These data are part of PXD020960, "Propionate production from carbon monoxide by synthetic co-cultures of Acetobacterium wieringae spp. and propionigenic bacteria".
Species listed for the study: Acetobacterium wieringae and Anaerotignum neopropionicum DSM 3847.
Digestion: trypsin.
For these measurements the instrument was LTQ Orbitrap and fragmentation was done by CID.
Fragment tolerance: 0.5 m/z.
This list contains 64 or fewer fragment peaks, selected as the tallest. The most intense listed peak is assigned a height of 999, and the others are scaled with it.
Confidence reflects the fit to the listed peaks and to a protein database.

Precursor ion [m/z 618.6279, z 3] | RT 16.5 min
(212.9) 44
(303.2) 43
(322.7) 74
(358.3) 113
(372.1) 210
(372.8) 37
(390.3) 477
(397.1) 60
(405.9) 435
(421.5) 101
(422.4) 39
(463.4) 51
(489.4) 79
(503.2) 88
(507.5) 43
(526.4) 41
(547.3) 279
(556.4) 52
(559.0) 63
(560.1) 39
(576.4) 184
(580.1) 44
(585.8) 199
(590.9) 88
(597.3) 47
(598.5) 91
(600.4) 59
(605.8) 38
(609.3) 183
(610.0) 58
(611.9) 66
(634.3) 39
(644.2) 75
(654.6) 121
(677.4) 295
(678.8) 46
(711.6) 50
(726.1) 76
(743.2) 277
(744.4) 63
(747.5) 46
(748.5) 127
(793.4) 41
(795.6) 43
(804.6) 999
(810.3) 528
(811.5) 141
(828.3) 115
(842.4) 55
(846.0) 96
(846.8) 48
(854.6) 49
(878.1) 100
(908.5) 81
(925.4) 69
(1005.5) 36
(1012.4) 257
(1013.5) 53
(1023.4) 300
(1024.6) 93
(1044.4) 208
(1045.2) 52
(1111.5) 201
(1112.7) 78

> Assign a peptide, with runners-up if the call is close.
VM(+15.99)GENPVVSDPDTNHVK - secure, 99%

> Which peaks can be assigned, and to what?
804.6: y15++
810.3: y7
405.9: y7++
547.3: b5
743.2: b7
1012.4: y9
1044.4: b10
1111.5: y10
585.8: y16+++
654.6: y12++
421.5: b8++
878.1: y16++
598.5: y5
1112.7: y10 iso1
644.2: b6
925.4: y8
744.4: b7 iso1
842.4: b8
1013.5: y9 iso1
556.4: y10++
463.4: y8++
711.6: y13++
854.6: b16++
793.4: y7-NH3
605.8: y11++

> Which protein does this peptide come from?
Formate dehydrogenase subunit alpha (fdhF, A0A1F2PKE7, Acetobacterium wieringae), residues 608 to 624.

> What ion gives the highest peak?
It is y15++ at m/z 804.6: the last 15 residues (GENPVVSDPDTNHVK), charge 2+.